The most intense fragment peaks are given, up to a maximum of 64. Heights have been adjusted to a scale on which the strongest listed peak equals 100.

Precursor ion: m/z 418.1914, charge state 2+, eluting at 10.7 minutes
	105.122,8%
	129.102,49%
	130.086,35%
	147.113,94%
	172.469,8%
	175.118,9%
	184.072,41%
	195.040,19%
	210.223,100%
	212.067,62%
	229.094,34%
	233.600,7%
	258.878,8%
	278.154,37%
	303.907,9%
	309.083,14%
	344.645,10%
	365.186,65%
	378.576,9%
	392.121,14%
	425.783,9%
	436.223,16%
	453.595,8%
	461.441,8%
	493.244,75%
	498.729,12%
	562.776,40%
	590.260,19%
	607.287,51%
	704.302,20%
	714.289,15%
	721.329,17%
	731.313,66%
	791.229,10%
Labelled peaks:
y1: 147.113
y2: 278.154
y3: 365.186
y4: 436.223
y5: 493.244
y6: 607.287
y7: 721.329
b2: 229.094
y1-H2O: 129.102
y1-NH3: 130.086
y6-NH3: 590.260
y7-NH3: 704.302
b2-NH3: 212.067
Candidates, best first:
- NNNGASMK - 99%
Chemical formula: C31H54N12O13S
Precursor error: +3.4 ppm
Bonds covered: 7 of 7
Source protein: Transmembrane protease serine 11D (TMPRSS11D, O60235)
Protein's organism: Homo sapiens
Observed mass: 834.368 Da
Stretches of unproven order: none

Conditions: Taxon: Homo sapiens. Conditions of this sample: material: stimulated saliva; extract: LysC and trypsin digest; method: nano-LC C18 reversed phase, Q Exactive HF, top12 DDA HCD. Peptides were generated by digestion with trypsin. Fragmentation by HCD.